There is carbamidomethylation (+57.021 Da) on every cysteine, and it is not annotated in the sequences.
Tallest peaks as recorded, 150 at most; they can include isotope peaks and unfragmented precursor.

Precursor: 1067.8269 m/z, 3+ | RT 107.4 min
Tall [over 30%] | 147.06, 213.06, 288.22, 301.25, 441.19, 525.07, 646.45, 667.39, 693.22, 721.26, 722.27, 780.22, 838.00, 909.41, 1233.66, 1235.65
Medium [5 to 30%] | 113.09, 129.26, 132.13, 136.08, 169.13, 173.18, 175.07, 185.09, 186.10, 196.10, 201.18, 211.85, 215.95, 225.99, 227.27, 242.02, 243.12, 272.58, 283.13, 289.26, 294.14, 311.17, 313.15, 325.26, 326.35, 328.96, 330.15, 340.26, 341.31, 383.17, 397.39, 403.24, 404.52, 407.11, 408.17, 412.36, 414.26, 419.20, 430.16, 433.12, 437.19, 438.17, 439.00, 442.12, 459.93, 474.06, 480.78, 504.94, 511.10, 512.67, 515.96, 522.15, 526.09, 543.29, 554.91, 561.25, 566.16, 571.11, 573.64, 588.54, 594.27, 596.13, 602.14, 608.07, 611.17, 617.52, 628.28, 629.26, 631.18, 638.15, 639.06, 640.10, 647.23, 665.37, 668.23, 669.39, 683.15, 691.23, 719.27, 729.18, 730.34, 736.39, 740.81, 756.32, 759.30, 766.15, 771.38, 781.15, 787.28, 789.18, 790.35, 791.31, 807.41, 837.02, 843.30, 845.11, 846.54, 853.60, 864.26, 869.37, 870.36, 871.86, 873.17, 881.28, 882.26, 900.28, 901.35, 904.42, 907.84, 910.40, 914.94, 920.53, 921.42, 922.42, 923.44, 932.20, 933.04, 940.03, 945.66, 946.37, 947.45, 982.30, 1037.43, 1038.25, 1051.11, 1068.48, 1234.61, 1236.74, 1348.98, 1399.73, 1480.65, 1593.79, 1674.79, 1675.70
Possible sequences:
#1 RSYNSICTTSNDEPDLDPVQELTYDLR	strong, 90%
Modifications: only the fixed ones
Theoretical neutral mass: 3200.4568 Da
Error: +0.6 ppm
Bonds covered: 14 of 26
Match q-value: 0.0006
Source protein: WD repeat-containing protein 11 (Wdr11, Q8K1X1)
Residues: 318-344
Residues whose order the peaks leave open: R1-Y3, N4-S5, T9-D17, P18-V19
Annotation: 136.08 immonium Y; 175.07 y1; 288.22 y2; 403.24 y3; 407.11 b3; 441.19 b7^2; 566.16 y4; 608.07 b5; 667.39 y5; 668.23 y5 M+1; 721.26 b6; 780.22 y6; 881.28 b7; 909.41 y7; 910.40 y7 M+1; 982.30 b8; 1037.43 y8; 1233.66 y10; 1234.61 y10 M+1

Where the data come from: In terms of species, the sample is from Mus musculus. The sample: material: foetal testis; time: embryonic day 16.5; genotype: wild type; treatment: benzonase; extract: anti-HA immunoprecipitation. The proteins underwent trypsin digestion. Peptides were fragmented with HCD and the spectra were recorded on Orbitrap Fusion Lumos. Low-resolution MS/MS; allow 0.5 m/z on fragment masses.